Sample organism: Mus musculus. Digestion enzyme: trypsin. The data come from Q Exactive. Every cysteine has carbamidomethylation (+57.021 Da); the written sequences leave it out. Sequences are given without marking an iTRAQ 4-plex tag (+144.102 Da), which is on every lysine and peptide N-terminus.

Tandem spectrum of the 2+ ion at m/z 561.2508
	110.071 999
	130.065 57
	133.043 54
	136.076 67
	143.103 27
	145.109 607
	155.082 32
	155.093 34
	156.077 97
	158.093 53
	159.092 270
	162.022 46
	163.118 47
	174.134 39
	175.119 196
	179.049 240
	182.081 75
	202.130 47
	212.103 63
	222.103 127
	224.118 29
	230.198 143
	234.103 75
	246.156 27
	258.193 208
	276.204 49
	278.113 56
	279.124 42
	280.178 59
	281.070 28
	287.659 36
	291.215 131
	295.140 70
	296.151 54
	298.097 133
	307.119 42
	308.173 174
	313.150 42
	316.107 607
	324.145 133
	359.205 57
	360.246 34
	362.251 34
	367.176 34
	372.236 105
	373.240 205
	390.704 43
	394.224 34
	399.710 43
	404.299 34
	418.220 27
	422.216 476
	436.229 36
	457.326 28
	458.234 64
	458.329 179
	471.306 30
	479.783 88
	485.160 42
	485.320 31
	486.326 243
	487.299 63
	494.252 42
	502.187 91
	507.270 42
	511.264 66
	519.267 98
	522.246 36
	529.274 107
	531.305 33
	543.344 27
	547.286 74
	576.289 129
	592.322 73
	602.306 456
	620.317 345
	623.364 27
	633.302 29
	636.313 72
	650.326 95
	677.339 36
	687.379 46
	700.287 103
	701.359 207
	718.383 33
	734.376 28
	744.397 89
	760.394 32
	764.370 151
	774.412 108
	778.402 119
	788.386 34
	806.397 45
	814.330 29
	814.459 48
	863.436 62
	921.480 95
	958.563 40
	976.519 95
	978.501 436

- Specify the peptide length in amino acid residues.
  Residues: 7.

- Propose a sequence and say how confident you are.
  1) YNPTWHC 0.98

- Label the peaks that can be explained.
  110.07  Imm-H
133.04  Imm-C(cam)
136.08  Imm-Y
145.11  intact tag
159.09  Imm-W
179.05  y(1)
280.18  a(1)
295.14  int. NPT-H2O
298.10  y(2)-H2O
308.17  b(1)
313.15  int. NPT
316.11  y(2)
394.22  a(2)
422.22  b(2)
502.19  y(3)
519.27  b(3)
522.25  int. PTWH
592.32  a(4)
602.31  b(4)-H2O
620.32  b(4)
700.29  y(5)
778.40  a(5)
788.39  b(5)-H2O
806.40  b(5)
814.33  y(6)

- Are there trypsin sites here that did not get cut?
  Count: 0.

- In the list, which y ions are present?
  y1, y2, y3, y5 and y6.

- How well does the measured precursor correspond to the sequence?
  The calculated m/z equals 561.2514; accordingly, the error equals -1.0 ppm.